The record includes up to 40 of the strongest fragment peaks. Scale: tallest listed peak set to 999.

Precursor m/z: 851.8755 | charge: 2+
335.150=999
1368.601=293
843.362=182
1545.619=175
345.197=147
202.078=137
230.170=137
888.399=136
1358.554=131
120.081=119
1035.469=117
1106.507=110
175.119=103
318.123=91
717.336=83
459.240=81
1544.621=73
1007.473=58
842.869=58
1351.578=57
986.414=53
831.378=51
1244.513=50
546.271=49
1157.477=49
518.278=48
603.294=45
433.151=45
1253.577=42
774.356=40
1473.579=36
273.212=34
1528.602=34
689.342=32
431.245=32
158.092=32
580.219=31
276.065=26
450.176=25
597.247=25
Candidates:
#1 (tmt)-DNSGNGGGFAFDC(cam)R (prob. 0.99)
Modified residues: a TMT 6/10/11-plex tag on the N-terminus and carbamidomethylation on C13; Intensity explained: 88%; Bond coverage: 13 of 13; Protein match: ATP-binding protein (EU348_17585, A0A411DRD4); Precursor neutral mass: 1701.736 Da; Order not shown by the fragments: none
Marked peaks:
- imm F, 120.08
- y_1-NH3, 158.09
- y_1, 175.12
- cleaved tag, 230.17
- DC(cam) internal, 276.07
- y_2-NH3, 318.12
- y_2, 335.15
- b_1, 345.20
- a_2, 431.25
- y_3-NH3, 433.15
- y_3, 450.18
- b_2, 459.24
- a_3, 518.28
- b_3, 546.27
- y_4-NH3, 580.22
- y_4, 597.25
- b_4, 603.29
- a_5, 689.34
- b_5, 717.34
- b_6, 774.36
- b_7, 831.38
- precursor-H2O++, 842.87
- precursor-NH3++, 843.36
- b_8, 888.40
- y_9, 986.41
- a_9, 1007.47
- b_9, 1035.47
- b_10, 1106.51
- y_11, 1157.48
- y_12, 1244.51
- b_11, 1253.58
- b_12-NH3, 1351.58
- y_13, 1358.55
- b_12, 1368.60

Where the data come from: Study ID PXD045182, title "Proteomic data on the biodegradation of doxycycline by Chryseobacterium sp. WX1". The sample material stems from Chryseobacterium sp. P567. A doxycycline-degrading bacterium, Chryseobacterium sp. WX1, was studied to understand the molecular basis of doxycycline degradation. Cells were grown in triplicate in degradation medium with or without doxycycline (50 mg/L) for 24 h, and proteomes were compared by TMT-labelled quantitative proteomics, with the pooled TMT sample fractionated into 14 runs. The sample: strain: WX1; material: cells; time: 24 h; medium: doxycycline degradation medium. Digestion enzyme: trypsin. Acquisition: HCD on Orbitrap Exploris 480.